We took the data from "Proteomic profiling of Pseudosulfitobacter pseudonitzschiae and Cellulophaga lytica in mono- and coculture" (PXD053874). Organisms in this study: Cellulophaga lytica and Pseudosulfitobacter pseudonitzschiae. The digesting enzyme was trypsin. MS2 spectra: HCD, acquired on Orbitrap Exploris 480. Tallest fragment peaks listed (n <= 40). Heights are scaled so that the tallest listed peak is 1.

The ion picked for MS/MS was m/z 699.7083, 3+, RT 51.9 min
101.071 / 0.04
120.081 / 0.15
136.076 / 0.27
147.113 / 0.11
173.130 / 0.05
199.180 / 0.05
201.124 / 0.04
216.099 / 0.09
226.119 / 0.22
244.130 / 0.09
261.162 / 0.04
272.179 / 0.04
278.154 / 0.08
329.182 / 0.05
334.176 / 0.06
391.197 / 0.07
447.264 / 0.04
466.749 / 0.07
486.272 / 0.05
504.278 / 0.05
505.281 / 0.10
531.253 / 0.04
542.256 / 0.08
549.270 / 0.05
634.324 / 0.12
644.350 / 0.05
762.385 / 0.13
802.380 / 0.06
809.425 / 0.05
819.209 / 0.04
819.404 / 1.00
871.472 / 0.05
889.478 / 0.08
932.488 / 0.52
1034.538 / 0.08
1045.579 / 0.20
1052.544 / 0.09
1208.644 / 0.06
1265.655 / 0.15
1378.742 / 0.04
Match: GSVFLSQLGYIIGQENLMK - firm, 99%
PTMs: none
Elemental formula: C95H153N23O28S
Calculated mass: 2096.0976 Da
Error: +2.6 ppm
Matched intensity: 92%
Bonds covered: 14 of 18
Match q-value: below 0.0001
Observed mass: 2096.103 Da
Order not fixed by the main ion series: G1-V3, S6-Q7, N16-L17
Ions assigned: 101.071 [imm. Q] | 120.081 [imm. F] | 136.076 [imm. Y] | 147.113 [y1] | 173.130 [int(LS-CO)] | 201.124 [int(LS)] | 216.099 [int(SQ)] | 226.119 [b3-H2O] | 244.130 [b3] | 261.162 [int(FL)] | 278.154 [y2] | 329.182 [int(LSQ)] | 334.176 [int(SVF)] | 391.197 [b4] | 447.264 [int(SVFL)] | 466.749 [y8 2+] | 486.272 [b5-H2O] | 504.278 [b5] | 505.281 [y4] | 634.324 [y5] | 762.385 [y6] | 802.380 [y7-NH3] | 819.404 [y7] | 871.472 [b9-H2O] | 889.478 [b9] | 932.488 [y8] | 1034.538 [b10-H2O] | 1045.579 [y9] | 1052.544 [b10] | 1208.644 [y10] | 1265.655 [y11] | 1378.742 [y12]